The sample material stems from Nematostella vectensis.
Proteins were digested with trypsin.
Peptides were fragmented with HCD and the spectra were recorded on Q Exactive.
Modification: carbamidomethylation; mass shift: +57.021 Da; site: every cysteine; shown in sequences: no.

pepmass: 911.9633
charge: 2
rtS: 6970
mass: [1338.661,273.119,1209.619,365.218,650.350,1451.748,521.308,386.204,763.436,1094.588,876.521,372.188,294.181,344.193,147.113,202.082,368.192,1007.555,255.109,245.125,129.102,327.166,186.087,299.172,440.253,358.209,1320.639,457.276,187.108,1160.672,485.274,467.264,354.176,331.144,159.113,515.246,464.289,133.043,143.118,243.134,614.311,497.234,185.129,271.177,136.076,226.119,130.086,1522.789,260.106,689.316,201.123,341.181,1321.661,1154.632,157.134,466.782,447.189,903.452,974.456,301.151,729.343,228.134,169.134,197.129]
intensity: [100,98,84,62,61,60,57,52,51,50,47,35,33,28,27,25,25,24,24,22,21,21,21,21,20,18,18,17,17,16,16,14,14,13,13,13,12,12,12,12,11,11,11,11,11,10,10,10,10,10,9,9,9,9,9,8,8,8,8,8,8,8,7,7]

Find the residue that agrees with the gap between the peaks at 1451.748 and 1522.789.
Gap of 71.041 observed, consistent with residue mass 71.037 for alanine (A).

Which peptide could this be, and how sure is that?
VSGGALEDSMLIEGVAFK (almost certain)

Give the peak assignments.
129.102 → y_1-18
130.086 → y_1-17
147.113 → y_1
157.134 → int. AL-28
159.113 → a_2
185.129 → int. AL
186.087 → int. GGA
187.108 → b_2
202.082 → int. SGG
226.119 → b_3-18
228.134 → int. GVA
243.134 → int. LE
273.119 → int. SGGA
294.181 → y_2
299.172 → int. GGAL
301.151 → b_4
344.193 → a_5
354.176 → b_5-18
365.218 → y_3
372.188 → b_5
447.189 → int. DSML
457.276 → a_6
464.289 → y_4
467.264 → b_6-18
485.274 → b_6
521.308 → y_5
614.311 → b_7
650.350 → y_6
729.343 → b_8
763.436 → y_7
876.521 → y_8
903.452 → p-17^2
1007.555 → y_9
1094.588 → y_10
1209.619 → y_11
1338.661 → y_12
1451.748 → y_13
1522.789 → y_14

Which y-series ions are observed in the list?
y1, y2, y3, y4, y5, y6, y7, y8, y9, y10, y11, y12, y13 and y14.

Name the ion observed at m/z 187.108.
m/z 187.108: b_2, the first 2 residues (VS), charge 1+.

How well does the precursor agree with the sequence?
The error is -3.4 ppm, given a calculated m/z of 911.9664.

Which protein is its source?
T-complex protein 1 subunit eta (NEMVEDRAFT_v1g238513, A7RIF0), residues 199 to 216.